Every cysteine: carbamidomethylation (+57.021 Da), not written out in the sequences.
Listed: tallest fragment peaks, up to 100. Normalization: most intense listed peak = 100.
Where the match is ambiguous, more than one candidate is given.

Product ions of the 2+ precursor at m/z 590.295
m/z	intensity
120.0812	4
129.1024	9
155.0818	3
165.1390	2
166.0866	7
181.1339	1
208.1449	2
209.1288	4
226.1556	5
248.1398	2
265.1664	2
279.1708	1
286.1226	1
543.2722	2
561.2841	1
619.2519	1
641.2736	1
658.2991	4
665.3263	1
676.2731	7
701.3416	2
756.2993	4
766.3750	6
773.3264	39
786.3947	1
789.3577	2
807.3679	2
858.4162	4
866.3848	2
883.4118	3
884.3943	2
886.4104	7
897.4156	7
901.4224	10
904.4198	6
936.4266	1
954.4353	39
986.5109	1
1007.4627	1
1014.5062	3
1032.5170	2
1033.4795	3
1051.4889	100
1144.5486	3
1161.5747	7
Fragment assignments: y1 +F 166.0866 | y2 +L 279.1708 | y5 +RDD 665.3263 | y6 +T 766.3750 | y7 +M 897.4156 | y8 +G 954.4353 | y9 +P 1051.4889 | b2 +KP 226.1556 | b7 786.3947 | b8 +D 901.4224 | b9 +L 1014.5062 | y8-H2O 936.4266 | y9-H2O 1033.4795 | b2-H2O 208.1449 | b2-NH3 209.1288 | b3-H2O 265.1664 | b8-H2O 883.4118 | b8-NH3 884.3943 | a9 986.5109 | int. PG 155.0818 | int. PGM 286.1226 | int. PGMTR 543.2722 | int. PGMTRD 658.2991 | imm. F 120.0812
Best match: KPGMTRDDLF, 99%
Modified residues: none
Molecular formula: C51H82N14O16S
Calculated mass: 1178.5754 Da
Share of listed intensity explained: 67%
Bonds covered: 8 of 9
Protein match: Malate dehydrogenase, mitochondrial (mdh-2, O02640)
Location: 109-118
Order taken from the database: R6-D7

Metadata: The material is from Caenorhabditis elegans. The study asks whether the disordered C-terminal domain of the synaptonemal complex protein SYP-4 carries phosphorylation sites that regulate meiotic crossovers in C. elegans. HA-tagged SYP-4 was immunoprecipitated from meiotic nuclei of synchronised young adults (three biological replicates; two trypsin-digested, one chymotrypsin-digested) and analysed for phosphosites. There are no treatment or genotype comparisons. Conditions of this sample: strain: syp-4::ha(ie29); gfp::cosa-1(meIs8); genotype: HA-tagged SYP-4, GFP-tagged COSA-1; material: meiotic nuclei from germline; time: young adult (48 hours after L1); medium: peptone-enriched nematode growth medium with E. coli OP50; treatment: bait: anti-HA antibody (SYP-4::HA); extract: anti-HA immunoprecipitation, in-gel digestion. Proteolysis: chymotrypsin.